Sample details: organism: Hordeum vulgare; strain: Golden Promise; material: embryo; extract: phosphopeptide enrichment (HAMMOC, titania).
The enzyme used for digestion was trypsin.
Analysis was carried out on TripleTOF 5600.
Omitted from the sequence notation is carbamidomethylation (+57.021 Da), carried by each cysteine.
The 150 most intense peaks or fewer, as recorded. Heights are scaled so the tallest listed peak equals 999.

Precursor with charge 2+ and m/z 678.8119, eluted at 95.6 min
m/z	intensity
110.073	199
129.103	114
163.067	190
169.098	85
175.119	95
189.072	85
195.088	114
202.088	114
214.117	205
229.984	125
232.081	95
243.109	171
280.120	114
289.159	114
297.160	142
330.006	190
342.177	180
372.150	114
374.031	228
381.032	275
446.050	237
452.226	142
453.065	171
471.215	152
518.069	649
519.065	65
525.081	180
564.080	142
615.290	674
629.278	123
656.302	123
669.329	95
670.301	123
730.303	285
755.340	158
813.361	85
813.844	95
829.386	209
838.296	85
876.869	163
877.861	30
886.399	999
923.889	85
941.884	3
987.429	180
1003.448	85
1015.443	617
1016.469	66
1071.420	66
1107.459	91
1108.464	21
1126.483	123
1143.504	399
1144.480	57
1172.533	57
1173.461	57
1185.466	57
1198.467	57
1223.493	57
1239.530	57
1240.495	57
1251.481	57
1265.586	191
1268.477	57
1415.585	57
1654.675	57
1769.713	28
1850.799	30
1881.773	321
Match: VNQEGVDYYNR - 99%
Modifications: none; Elemental formula: C58H85N17O21; Monoisotopic mass: 1355.6106 Da; Intensity explained: 44%; Cleavages seen: 10 of 10
Identified fragments: 886.40: y7, 615.29: y4, 1015.44: y8, 1143.50: y9, 730.30: y5, 829.39: y6, 214.12: b2, 342.18: b3, 243.11: internal NQ, 471.22: b4, 452.23: y3, 629.28: y10(2+), 670.30: p-17(2+), 1126.48: y9-17, 289.16: y2, 372.15: internal NQE, 175.12: y1, 1239.53: y10-18, 1240.50: y10-17